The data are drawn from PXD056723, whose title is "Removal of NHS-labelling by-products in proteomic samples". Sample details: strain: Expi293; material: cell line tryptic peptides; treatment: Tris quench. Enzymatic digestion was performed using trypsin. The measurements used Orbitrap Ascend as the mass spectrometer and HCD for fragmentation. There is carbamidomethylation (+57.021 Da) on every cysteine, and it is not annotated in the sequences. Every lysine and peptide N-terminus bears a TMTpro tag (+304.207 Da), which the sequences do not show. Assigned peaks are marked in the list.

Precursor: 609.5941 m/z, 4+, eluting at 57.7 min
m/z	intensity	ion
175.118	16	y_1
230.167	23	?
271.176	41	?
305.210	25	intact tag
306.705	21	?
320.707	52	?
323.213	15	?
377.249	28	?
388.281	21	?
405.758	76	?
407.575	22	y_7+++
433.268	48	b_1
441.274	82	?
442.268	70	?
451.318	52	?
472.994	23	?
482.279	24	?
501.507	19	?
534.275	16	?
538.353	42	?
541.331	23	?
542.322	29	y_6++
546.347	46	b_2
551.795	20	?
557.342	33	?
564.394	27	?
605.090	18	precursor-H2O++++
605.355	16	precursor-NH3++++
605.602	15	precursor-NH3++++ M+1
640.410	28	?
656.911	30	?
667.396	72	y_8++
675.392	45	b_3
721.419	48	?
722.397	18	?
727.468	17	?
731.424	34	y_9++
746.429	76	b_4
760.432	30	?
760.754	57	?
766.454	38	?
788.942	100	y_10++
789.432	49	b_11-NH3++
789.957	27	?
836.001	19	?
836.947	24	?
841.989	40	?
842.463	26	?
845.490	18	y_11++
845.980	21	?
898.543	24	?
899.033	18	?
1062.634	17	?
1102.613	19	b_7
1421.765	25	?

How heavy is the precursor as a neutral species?
Evaluating 4 × (m/z − 1.00728) gives 2434.347 Da.

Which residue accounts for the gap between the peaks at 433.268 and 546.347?
The gap comes to 113.079. The residue that fits is leucine or isoleucine (L/I), residue mass 113.084.

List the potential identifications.
* QLEAIDQLHLEYAKR [99%]

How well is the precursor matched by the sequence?
Theoretical m/z = 609.6030, thus error = -14.6 ppm.

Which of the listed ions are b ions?
b1, b2, b3, b4 and b7.

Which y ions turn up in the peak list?
y1, y6, y7, y8, y9, y10 and y11.

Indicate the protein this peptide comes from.
Alpha-actinin-4 (ACTN4, O43707, Homo sapiens), residues 522 to 536.